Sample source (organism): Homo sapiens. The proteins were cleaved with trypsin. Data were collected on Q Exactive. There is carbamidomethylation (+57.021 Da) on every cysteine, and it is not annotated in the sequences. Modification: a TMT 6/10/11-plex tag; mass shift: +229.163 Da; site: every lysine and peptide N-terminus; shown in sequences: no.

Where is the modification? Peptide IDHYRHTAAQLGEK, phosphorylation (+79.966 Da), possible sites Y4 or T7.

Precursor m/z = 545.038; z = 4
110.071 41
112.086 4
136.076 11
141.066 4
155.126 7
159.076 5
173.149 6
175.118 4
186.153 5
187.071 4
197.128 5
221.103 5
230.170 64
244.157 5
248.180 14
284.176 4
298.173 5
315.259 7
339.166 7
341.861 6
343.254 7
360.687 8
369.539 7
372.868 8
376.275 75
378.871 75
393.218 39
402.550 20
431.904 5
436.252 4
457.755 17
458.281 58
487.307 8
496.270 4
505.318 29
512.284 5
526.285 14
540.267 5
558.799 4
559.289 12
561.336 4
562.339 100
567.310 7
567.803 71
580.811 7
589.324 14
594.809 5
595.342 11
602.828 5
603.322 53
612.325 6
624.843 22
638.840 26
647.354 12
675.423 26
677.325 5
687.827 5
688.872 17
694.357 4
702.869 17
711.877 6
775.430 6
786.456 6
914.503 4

Judged by b5²⁺ at 457.755, b6²⁺ at 526.285 and b5 at 914.503, the fit is to T7 and not to Y4. The site turns out to be T7: IDHYRHT[Phospho]AAQLGEK.

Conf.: 0.99
Ions assigned: [(562.339, "y3"), (376.275, "y1"), (567.803, "b7-H3PO4²⁺"), (230.170, "tag ion"), (458.281, "b2"), (603.322, "b8-H3PO4²⁺"), (110.071, "imm H"), (505.318, "y2"), (638.840, "b9-H3PO4²⁺"), (675.423, "y4"), (457.755, "b5²⁺"), (702.869, "b10-H3PO4²⁺"), (526.285, "b6²⁺"), (136.076, "imm Y"), (595.342, "b3"), (487.307, "y2-H2O"), (343.254, "b1"), (315.259, "a1"), (786.456, "y5-NH3"), (159.076, "int GE-CO"), (244.157, "y2-H2O²⁺"), (298.173, "b3²⁺"), (687.827, "b9²⁺"), (914.503, "b5"), (112.086, "imm R-NH3"), (187.071, "int GE")]